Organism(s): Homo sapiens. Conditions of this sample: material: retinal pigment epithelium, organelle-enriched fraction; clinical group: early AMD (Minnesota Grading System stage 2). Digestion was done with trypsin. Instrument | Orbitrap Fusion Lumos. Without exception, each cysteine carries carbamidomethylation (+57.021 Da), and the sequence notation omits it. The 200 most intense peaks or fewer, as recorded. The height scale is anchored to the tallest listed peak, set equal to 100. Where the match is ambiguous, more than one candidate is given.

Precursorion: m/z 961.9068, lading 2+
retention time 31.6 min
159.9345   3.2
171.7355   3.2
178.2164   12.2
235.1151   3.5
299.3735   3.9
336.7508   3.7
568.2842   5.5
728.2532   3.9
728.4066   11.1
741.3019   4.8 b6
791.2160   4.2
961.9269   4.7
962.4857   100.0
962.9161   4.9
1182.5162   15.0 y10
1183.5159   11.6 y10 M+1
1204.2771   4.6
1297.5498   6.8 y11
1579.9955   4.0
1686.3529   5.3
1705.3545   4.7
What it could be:
1. NLCTHDPTTCSFQEGR, probability 60%
2. something else, probability 40%
Observed mass: 1921.799 Da